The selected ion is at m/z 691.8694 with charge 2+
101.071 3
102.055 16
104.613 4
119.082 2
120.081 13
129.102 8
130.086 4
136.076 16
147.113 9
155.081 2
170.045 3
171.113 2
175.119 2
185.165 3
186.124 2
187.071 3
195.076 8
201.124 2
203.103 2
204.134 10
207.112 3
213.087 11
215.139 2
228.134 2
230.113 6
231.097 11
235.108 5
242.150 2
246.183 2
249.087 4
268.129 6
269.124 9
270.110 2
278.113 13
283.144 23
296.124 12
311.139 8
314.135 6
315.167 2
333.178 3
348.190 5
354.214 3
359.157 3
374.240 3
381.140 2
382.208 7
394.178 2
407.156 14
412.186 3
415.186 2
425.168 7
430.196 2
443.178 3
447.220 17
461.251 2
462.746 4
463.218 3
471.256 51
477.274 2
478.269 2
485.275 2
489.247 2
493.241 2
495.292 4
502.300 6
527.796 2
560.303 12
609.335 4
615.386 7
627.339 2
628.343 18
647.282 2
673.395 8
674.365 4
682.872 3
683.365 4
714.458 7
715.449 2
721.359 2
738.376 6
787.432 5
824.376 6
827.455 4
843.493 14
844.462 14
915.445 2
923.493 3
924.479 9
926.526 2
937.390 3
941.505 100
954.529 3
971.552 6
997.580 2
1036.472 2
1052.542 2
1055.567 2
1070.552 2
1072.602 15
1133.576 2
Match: FYTQEVLQQVK
ID confidence: 0.99
Close rivals: -
Elemental formula: C64H99N15O19
Theoretical neutral mass: 1381.7242 Da
Precursor mass error: +0.1 ppm
Intensity explained: 27%
Bonds covered: 9 of 10
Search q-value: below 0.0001
Residues whose order the peaks leave open: F1-Y2
Peak annotations:
mz,ion
147.113,y1
246.183,y2
374.240,y3
502.300,y4
615.386,y5
714.458,y6
843.493,y7
971.552,y8
1072.602,y9
311.139,b2
412.186,b3
129.102,y1-H2O
130.086,y1-NH3
485.275,y4-NH3
954.529,y8-NH3
477.274,y8-H2O^2+
1055.567,y9-NH3
527.796,y9-H2O^2+
609.335,y10-H2O^2+
394.178,b3-H2O
283.144,a2
359.157,internal-TQE
101.071,imm(Q)
102.055,imm(E)
120.081,imm(F)
136.076,imm(Y)

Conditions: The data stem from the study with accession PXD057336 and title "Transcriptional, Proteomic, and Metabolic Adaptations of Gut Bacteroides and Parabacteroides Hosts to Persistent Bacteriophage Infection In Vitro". The digest was prepared with trypsin. Spectra were acquired by HCD fragmentation; the instrument was Orbitrap Exploris 480.